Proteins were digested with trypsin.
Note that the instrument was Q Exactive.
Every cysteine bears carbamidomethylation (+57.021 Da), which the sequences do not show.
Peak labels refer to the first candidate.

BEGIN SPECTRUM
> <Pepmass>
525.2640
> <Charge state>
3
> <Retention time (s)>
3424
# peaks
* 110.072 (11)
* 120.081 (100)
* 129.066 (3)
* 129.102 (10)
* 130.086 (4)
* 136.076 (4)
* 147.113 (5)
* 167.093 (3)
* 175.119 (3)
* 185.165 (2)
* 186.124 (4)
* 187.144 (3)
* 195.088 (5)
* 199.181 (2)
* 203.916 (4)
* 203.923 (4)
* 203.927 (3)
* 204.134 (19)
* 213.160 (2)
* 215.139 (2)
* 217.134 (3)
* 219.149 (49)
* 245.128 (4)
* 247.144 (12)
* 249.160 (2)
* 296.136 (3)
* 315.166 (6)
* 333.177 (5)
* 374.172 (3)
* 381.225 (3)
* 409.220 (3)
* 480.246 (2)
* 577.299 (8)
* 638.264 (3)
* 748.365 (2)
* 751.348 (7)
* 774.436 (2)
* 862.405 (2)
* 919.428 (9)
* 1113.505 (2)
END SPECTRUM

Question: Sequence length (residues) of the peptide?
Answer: 15 residues long.

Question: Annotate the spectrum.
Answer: y1 147.113, y2 204.134, y3 333.177, y3++ 167.093, y4 480.246, y5 577.299, y7 748.365, y8 862.405, y9 919.428, y11 1113.505, b2 247.144, y1-H2O 129.102, y1-NH3 130.086, y2-H2O 186.124, y3-H2O 315.166, a2 219.149, internal-VI-CO 185.165, internal-IT-CO 187.144, internal-GH 195.088, internal-VI 213.160, internal-IT 215.139, internal-PF-CO 217.134, internal-PF 245.128, internal-TGH 296.136, internal-PFE 374.172, internal-ITGH 409.220, imm. H 110.072, imm. F 120.081

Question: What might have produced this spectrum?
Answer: FVITGHGNGNPFEGK 0.99

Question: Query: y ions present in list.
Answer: y1, y2, y3, y4, y5, y7, y8, y9 and y11.

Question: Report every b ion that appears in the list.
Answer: b2.

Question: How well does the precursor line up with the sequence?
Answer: Computed m/z 525.2634, giving +1.1 ppm error.